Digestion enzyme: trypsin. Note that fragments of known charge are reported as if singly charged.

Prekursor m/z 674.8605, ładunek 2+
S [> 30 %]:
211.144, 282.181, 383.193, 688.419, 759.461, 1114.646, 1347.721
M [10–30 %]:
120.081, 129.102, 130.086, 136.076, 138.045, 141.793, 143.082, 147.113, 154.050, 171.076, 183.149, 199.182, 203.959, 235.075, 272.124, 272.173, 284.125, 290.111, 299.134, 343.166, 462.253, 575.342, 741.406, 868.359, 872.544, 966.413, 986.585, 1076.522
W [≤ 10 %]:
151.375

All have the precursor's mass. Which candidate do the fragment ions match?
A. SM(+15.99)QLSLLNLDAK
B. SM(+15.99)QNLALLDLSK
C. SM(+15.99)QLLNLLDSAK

It is B, SM(+15.99)QNLALLDLSK. Series b and y, matched ions: 4 for A, 9 for B and 4 for C.

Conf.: 0.99
Peak identities: y1-H2O = 129.102; y1-NH3 = 130.086; y1 = 147.113; b2-CH4SO = 171.076; b2 = 235.075; b3-CH4SO = 299.134; y4 = 462.253; y5 = 575.342; y6 = 688.419; y7 = 759.461; y8 = 872.544; y9 = 986.585; y10 = 1114.646